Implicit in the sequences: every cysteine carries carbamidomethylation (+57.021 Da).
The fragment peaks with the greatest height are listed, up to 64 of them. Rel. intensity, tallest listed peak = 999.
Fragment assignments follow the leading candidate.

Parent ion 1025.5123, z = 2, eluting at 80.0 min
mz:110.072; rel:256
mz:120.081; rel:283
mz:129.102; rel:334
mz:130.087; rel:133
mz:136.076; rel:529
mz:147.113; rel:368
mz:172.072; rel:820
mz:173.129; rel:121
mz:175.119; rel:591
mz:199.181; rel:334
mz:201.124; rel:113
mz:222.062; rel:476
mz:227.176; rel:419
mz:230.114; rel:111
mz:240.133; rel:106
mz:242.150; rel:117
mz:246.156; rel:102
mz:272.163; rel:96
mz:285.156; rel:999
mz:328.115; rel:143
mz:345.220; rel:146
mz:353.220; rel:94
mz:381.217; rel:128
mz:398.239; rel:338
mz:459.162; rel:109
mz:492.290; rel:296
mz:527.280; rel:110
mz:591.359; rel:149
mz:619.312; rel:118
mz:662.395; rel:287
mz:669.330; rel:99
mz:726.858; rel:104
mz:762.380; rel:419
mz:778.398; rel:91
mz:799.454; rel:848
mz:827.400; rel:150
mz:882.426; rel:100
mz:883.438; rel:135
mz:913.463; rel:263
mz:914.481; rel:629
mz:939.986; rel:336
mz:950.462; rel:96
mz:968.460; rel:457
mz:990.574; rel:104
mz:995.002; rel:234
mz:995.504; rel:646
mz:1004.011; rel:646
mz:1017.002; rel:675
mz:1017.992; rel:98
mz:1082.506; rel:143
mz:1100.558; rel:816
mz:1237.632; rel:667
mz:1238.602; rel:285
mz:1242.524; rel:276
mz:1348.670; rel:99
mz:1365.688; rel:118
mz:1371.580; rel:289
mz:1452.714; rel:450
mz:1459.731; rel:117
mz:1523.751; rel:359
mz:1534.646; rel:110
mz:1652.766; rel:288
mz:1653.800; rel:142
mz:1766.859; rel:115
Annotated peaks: [(110.072, "Imm-H"), (120.081, "Imm-F"), (172.072, "b1"), (175.119, "y1"), (199.181, "LL-CO internal"), (227.176, "LL internal"), (246.156, "y2"), (285.156, "b2"), (345.220, "y3"), (381.217, "b3-NH3"), (398.239, "b3"), (492.290, "y4"), (527.280, "b4"), (591.359, "y5"), (619.312, "y10++"), (662.395, "y6"), (726.858, "y12++"), (762.380, "y13++"), (799.454, "y7"), (883.438, "y15++"), (914.481, "y8"), (939.986, "y16++"), (950.462, "b8"), (1017.002, "precursor-NH3++"), (1100.558, "y9"), (1237.632, "y10"), (1365.688, "y11"), (1452.714, "y12"), (1523.751, "y13"), (1652.766, "y14")]
Plausible peptides:
  [Carbamyl]-QLLEASQHWDHAVFVAR, 0.99
Modified residues: carbamylation on the N-terminus
Share of listed intensity explained: 61%
Backbone bonds with an ion: 16 of 16
Observed mass: 2049.010 Da

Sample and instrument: Sample from Homo sapiens. Recorded for this sample: material: liver tissue; method: LC-MS/MS, Q Exactive HF. The sample was digested using trypsin. Ion dissociation was performed by HCD.